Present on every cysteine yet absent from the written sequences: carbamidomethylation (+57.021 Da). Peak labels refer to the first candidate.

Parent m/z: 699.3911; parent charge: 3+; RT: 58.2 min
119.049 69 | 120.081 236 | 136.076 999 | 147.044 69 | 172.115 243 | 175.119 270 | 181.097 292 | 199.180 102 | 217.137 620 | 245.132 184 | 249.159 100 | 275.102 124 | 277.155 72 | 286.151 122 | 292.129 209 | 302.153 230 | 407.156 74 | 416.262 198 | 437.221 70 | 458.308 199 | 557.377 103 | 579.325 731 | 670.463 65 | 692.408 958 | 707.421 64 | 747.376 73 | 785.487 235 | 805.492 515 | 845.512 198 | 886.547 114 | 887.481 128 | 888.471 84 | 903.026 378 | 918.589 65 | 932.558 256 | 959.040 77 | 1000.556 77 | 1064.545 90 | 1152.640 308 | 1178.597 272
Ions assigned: y1+ (175.119) | y3+ (416.262) | y4+ (579.325) | y5+ (692.408) | y6+ (805.492) | y14++ (845.512) | y15++ (903.026) | b2+ (292.129) | b3+ (407.156) | b6+ (747.376) | b9+ (1064.545) | b10+ (1178.597) | y2-NH3+ (286.151) | b2-NH3+ (275.102) | internal LY-CO (249.159) | internal LY (277.155) | imm(F) (120.081) | imm(Y) (136.076)
Peptide call: YQDAIRVFANILLYIQR
Probability correct: 99%
Other possibilities: n/a
Modifications: none
Molecular formula: C98H154N26O25
Precursor error: -3.0 ppm
Intensity explained: 61%
Bond coverage: 10 of 16
Source protein: Eukaryotic translation initiation factor 3 subunit L (EIF3L, Q9Y262)
Observed mass: 2095.151 Da
Residues whose order the peaks leave open: Y1-Q2, A4-R6, V7-A9, I15-Q16

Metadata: In terms of species, the sample is from Homo sapiens. Enzyme: trypsin. Fragmentation: HCD.